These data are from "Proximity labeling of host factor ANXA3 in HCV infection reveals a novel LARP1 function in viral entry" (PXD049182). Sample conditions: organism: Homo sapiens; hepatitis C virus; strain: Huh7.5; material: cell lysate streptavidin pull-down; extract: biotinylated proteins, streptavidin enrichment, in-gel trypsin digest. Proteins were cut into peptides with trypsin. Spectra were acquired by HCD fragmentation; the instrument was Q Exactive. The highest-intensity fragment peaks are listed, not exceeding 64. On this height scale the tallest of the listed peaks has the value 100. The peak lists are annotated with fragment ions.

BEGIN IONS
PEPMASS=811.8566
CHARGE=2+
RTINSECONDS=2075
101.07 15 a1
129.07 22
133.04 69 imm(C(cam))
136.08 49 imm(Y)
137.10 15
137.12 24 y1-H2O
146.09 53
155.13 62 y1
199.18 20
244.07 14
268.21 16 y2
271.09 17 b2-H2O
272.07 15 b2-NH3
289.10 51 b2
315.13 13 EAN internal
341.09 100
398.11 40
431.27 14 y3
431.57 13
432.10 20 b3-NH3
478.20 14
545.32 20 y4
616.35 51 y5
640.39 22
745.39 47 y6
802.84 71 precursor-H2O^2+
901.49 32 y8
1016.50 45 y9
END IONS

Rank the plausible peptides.
QC(+57.02)C(+57.02)GTDGVEANYIK(+8.01) (confident)

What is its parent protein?
Splicing factor 3B subunit 1 (SF3B1, O75533, Homo sapiens), residues 794 to 807.